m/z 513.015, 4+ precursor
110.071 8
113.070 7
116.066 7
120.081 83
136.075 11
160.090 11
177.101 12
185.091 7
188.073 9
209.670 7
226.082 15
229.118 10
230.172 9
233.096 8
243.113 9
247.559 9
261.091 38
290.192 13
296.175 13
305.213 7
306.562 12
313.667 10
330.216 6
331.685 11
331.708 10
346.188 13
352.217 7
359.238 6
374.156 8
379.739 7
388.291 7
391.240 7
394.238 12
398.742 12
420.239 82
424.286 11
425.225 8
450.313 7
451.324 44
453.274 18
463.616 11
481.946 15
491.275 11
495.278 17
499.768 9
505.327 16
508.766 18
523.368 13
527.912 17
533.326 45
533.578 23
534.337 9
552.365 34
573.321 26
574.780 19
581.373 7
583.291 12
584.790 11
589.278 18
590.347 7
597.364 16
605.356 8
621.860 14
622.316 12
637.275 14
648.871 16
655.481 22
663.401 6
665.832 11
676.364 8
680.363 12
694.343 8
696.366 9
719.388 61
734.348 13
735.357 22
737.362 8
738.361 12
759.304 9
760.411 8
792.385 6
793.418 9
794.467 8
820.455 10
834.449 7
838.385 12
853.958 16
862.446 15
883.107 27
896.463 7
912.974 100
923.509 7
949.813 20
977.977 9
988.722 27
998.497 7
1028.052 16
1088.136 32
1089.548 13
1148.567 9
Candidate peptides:
* [TMTpro]-DIEGFMEENQTK[TMTpro], probability 0.99
Formula: C76[13C]14H143N17[15N]4O30S; Calculated mass: 2048.0382 Da; Share of listed intensity explained: 25%; Bond coverage: 7 of 11; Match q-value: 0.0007; Measured neutral mass: 2048.031 Da; Order not shown by the fragments: F5-E7, N9-Q10, T11-K12
Peaks accounted for:
120.081: imm F
305.213: intact tag
331.708: y3-18(2+)
420.239: b1
505.327: a2
533.326: b2
552.365: y2
583.291: y7-18(2+)
663.401: y3-17
665.832: y8(2+)
694.343: y9(2+)
719.388: b4
794.467: y4
923.509: y5

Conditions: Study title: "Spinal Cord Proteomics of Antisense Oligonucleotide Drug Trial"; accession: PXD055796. The material is from Homo sapiens. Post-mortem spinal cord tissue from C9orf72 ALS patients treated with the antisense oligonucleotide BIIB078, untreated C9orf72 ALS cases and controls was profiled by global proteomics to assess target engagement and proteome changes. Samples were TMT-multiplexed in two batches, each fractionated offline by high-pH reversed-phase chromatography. Experimental condition: run type: fraction series; material: spinal cord tissue; extract: high-pH reversed-phase peptide fraction; fraction: 54. The digesting enzyme was trypsin. Spectra were acquired by HCD fragmentation; the instrument was Orbitrap Astral.